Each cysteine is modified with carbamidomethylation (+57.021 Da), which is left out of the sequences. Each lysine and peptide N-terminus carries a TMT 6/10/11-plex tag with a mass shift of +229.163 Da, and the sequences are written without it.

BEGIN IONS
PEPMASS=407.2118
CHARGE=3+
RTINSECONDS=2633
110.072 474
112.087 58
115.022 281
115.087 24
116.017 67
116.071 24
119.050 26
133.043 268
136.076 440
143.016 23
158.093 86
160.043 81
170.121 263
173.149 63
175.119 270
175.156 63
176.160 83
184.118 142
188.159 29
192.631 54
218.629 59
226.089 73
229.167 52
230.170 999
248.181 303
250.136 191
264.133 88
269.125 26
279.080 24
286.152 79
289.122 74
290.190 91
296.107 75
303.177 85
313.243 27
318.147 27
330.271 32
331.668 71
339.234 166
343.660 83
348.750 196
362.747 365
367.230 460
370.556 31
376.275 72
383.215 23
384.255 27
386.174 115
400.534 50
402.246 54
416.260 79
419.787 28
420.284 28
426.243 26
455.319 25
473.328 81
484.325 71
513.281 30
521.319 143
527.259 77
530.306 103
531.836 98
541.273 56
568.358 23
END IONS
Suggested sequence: HCYNIQR (high)
PTMs: only the fixed ones
Monoisotopic mass: 1218.6131 Da
Precursor mass error: +0.4 ppm
Explained intensity: 51%
Source protein: Complement factor properdin (CFP, A0ABI7W0Q3)
Protein's organism: Felis catus
Residues whose order the peaks leave open: none
Peak labels:
230.170 cleaved tag
110.072 H immonium
367.230 b1
136.076 Y immonium
175.119 y1
133.043 C(cam) immonium
339.234 a1
184.118 b1(2+)
530.306 y4
264.133 b2(2+)
158.093 y1-NH3
303.177 y2
286.152 y2-NH3
416.260 y3
527.259 b2
112.087 R-NH3 immonium
513.281 y4-NH3

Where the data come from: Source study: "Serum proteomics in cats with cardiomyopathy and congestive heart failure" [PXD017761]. Taxon: Felis catus. Experimental condition: material: serum. The enzyme used for digestion was trypsin. The experiment used Q Exactive as its mass spectrometer.